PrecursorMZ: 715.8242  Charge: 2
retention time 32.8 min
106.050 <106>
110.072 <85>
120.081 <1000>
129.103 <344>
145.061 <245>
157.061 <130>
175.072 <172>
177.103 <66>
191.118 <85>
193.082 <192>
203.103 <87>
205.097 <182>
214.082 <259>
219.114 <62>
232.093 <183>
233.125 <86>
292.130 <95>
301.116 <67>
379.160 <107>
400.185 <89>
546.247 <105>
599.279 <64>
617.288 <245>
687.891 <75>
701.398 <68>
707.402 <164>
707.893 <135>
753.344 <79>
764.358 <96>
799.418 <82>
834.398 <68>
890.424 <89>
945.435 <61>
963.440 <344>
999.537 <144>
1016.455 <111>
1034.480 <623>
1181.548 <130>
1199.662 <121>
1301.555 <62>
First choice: GSSSVKGSSGEAFGSS (prob. 99%)
Modifications: none | Formula: C57H91N17O26 | Calculated monoisotopic mass: 1429.6321 Da | Cleavages seen: 8 of 15 | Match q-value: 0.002 | Measured neutral mass: 1429.634 Da | Order not fixed by the main ion series: G1-S2, S4-G10
Peak identities:
ion	m/z
y1	106.05
y2	193.08
b2	145.06
b3	232.09
b10	834.40
b11	963.44
b12	1034.48
b13	1181.55
y2-H2O	175.07
y4-H2O	379.16
b3-H2O	214.08
b4-H2O	301.12
b5-H2O	400.19
b11-H2O	945.44
internal FG-CO	177.10
internal AF-CO	191.12
internal FG	205.10
internal AF	219.11
internal FGS	292.13
immonium F	120.08

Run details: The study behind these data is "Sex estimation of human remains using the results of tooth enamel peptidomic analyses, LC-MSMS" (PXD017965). The sample is from Homo sapiens. Enamel etched with 1.5 M HCl (three 4-min or one 10-min incubation), dried, desalted on SDB-XC StageTips; nanoLC on 50 cm C18 column, Q Exactive Plus, data-dependent HCD MS/MS. Sample details: material: tooth enamel (archaeological remains). There was no protease digestion in this experiment.